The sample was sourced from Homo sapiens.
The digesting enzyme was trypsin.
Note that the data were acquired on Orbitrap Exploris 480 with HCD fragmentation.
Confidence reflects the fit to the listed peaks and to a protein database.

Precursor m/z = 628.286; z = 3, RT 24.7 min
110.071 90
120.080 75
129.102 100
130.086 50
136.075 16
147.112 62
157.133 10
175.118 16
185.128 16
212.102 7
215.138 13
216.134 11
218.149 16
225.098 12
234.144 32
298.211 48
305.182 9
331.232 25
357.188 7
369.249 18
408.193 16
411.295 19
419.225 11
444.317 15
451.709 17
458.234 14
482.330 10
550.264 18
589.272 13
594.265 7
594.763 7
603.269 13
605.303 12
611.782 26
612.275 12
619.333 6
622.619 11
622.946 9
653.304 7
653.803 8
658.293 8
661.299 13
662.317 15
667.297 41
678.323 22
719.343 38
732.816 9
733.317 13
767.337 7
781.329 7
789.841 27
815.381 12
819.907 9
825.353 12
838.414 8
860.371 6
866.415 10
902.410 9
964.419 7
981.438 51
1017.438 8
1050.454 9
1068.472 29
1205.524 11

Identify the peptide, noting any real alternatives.
RAETFGGFDSHQMNASK - 0.99

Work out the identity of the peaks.
y(1)+ 147.112, y(2)+ 234.144, y(3)+ 305.182, y(4)+ 419.225, y(5)+ 550.264, y(6)+ 678.323, y(7)+ 815.381, y(7)++ 408.193, y(8)+ 902.410, y(8)++ 451.709, y(9)+ 1017.438, b(3)+ 357.188, b(4)+ 458.234, b(5)+ 605.303, b(6)+ 662.317, b(7)+ 719.343, b(8)+ 866.415, b(9)+ 981.438, b(10)+ 1068.472, b(11)+ 1205.524, b(11)++ 603.269, b(12)++ 667.297, b(13)++ 732.816, b(14)++ 789.841, b(15)++ 825.353, y(1)-H2O+ 129.102, y(1)-NH3+ 130.086, y(2)-H2O+ 216.134, y(6)-NH3+ 661.299, b(9)-NH3+ 964.419, b(10)-H2O+ 1050.454, b(11)-H2O++ 594.265, b(12)-H2O++ 658.293, b(14)-NH3++ 781.329, a(8)+ 838.414, int(SH) 225.098, H immonium 110.071, F immonium 120.080, b(11)-H2O++ isotope 594.763, b(13)++ isotope 733.317

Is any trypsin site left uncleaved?
1 in total, after R1.

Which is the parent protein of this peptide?
A-kinase anchor protein 13 (AKAP13, Q12802), residues 2464 to 2480.